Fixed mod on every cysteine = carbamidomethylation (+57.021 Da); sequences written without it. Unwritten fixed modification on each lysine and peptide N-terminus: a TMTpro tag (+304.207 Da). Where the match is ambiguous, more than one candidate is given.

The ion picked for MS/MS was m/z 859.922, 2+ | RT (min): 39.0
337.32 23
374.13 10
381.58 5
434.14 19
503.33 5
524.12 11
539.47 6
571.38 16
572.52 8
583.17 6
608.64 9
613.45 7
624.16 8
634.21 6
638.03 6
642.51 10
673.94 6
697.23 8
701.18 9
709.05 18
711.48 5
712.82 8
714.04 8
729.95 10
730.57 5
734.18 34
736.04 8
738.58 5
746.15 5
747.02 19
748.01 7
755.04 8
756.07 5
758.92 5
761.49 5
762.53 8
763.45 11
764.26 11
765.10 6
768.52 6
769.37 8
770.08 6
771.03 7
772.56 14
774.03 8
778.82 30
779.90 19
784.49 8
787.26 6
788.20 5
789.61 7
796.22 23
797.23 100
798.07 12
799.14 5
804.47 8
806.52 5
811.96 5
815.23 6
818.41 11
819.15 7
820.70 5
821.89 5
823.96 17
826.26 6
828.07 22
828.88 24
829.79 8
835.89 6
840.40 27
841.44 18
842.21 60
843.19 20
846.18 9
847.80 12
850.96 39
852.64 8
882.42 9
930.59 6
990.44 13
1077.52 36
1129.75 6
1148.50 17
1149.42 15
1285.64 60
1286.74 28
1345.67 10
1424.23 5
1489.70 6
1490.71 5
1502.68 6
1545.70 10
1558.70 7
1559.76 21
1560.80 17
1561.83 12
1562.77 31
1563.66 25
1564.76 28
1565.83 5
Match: EHASGSGAQSEAAGR 0.99
Modifications: only the fixed ones
Matched intensity: 26%
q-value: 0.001
Species: Homo sapiens
What each peak is: y_4 374.13; b_1 434.14; y_5 503.33; y_12++ 539.47; b_2 571.38; b_3-H2O 624.16; b_3 642.51; b_12++ 709.05; b_4-H2O 711.48; b_5-H2O 768.52; y_9 846.18; p-H2O++ 850.96; b_7 930.59; y_11 990.44; y_12 1077.52; b_9 1129.75; y_13 1148.50; y_13 isotope 1149.42; y_14 1285.64; y_14 isotope 1286.74; b_11 1345.67

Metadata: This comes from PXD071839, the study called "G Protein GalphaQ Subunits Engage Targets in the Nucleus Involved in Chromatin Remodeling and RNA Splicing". The sample was sourced from Homo sapiens. Recorded for this sample: strain: HEK293A; material: cells; extract: streptavidin pulldown of biotinylated proteins; multiplexed conditions: Galphaq(Q209L)-TurboID, Galphaq(wild type)-TurboID, TurboID-CaaX control. Digestion enzyme: trypsin. The instrument was Orbitrap Fusion, and the fragmentation method was CID. Fragments were measured at unit resolution, so match them within 0.5 m/z.